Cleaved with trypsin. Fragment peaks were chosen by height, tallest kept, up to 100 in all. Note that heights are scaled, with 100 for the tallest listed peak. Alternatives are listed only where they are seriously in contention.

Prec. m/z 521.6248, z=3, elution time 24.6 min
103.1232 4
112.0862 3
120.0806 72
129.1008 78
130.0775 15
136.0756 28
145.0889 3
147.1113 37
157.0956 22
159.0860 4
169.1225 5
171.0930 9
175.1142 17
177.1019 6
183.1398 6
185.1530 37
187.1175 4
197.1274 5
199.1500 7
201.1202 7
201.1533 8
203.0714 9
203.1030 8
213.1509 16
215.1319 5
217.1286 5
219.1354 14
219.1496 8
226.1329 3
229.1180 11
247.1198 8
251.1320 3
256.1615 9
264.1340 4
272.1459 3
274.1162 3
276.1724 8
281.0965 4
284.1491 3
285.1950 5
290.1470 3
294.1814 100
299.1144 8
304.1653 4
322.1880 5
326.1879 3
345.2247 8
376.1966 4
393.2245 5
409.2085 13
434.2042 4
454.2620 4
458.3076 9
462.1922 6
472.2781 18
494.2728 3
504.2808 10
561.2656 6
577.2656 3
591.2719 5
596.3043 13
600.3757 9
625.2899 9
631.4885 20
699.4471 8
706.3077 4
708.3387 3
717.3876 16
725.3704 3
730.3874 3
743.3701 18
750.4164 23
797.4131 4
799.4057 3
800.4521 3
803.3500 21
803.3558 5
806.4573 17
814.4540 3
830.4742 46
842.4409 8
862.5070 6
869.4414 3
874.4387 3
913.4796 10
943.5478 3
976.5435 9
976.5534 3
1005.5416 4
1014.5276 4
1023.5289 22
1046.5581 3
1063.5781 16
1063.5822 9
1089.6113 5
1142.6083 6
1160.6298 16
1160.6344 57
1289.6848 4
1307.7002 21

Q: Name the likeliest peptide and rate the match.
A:
1) VGVFPSNYVKPVEK - firm

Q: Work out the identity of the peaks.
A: 147.1113 [y1]; 472.2781 [y4]; 600.3757 [y5]; 699.4471 [y6]; 862.5070 [y7]; 976.5435 [y8]; 1063.5781 [y9]; 1160.6298 [y10]; 1307.7002 [y11]; 157.0956 [b2]; 256.1615 [b3]; 454.2620 [y4-H2O]; 1046.5581 [y9-NH3]; 1142.6083 [y10-H2O]; 1289.6848 [y11-H2O]; 129.1008 [a2]; 304.1653 [int. GVF]; 561.2656 [int. PSNYV]; 120.0806 [imm(F)]; 136.0756 [imm(Y)]

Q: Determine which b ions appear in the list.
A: b2 and b3.

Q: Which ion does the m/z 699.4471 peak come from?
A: m/z: 699.4471 | Ion: y6 | Description: the last 6 residues (VKPVEK), charge 1+